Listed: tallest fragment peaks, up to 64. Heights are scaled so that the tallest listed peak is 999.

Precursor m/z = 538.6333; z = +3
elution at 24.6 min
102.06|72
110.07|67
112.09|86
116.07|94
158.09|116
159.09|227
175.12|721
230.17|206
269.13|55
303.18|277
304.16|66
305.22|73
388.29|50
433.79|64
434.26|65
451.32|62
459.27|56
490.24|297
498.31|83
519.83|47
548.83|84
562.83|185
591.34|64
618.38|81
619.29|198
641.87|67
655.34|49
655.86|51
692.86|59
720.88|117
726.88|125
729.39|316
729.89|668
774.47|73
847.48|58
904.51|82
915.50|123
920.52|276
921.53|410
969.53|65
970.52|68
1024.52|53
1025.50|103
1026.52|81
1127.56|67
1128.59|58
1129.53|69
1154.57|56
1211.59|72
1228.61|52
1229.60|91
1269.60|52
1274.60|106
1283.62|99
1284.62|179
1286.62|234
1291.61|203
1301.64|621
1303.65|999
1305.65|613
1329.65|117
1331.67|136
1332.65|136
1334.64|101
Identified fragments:
y1	175.12
y2	304.16
y3	490.24
y4	619.29
b1	434.26
b2^2+	433.79
b3^2+	498.31
b4^2+	562.83
b5^2+	655.86
y1-17	158.09
immonium E	102.06
immonium R-17	112.09
immonium W	159.09
intact tag	305.22
Assignment: (+304.21)-EK(+304.21)EEWER (confident, 99%)
Chemical formula: C59[13C]14H114N14[15N]4O22
Calculated monoisotopic mass: 1612.8706 Da
Precursor error: +4.6 ppm
Backbone bonds with an ion: 6 of 6
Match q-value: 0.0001
Observed mass: 1612.878 Da

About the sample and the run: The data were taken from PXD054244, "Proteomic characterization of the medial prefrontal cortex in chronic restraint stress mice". The analysed material came from Mus musculus. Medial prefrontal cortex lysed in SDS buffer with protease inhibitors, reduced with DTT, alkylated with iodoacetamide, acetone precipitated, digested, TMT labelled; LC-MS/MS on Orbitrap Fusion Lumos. The proteins were cleaved with trypsin. Instrument | Orbitrap Fusion Lumos.